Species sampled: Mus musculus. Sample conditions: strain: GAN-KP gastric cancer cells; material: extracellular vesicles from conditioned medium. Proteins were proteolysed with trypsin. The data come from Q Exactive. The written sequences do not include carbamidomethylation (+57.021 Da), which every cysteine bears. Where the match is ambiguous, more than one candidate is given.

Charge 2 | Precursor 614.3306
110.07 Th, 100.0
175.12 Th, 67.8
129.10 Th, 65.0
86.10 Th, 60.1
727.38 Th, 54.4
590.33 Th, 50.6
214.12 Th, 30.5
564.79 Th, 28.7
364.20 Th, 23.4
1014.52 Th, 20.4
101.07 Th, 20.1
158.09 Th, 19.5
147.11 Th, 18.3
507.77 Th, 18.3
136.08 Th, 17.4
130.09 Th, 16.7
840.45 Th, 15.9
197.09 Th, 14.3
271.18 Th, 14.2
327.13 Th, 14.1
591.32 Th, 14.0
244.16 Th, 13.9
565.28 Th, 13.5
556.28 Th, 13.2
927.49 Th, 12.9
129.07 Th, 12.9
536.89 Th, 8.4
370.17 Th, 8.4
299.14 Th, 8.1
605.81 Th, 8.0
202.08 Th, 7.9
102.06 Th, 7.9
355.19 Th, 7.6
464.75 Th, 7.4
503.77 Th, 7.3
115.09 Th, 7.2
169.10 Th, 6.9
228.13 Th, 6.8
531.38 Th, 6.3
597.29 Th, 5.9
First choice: VNSSLHSQISR
Certainty: 99%
Elemental formula: C50H86N18O18
Calculated mass: 1226.6367 Da
Intensity explained: 68%
Protein match: Laminin subunit gamma-1 (Lamc1, P02468)
Protein positions: 1104-1114
Protein's organism: Mus musculus
Measured neutral mass: 1226.647 Da
Residues the ladder does not order: S7-S10
Explained peaks: 86.10 (Imm-L/I); 101.07 (Imm-Q); 110.07 (Imm-H); 158.09 (y1-NH3); 175.12 (y1); 197.09 (b2-NH3); 202.08 (NS internal); 214.12 (b2); 355.19 (y6-H2O++); 364.20 (y6++); 370.17 (b4-H2O); 507.77 (y9++); 556.28 (y10-NH3++); 564.79 (y10++); 590.33 (y5); 605.81 (prec-NH3++); 727.38 (y6); 840.45 (y7); 927.49 (y8); 1014.52 (y9)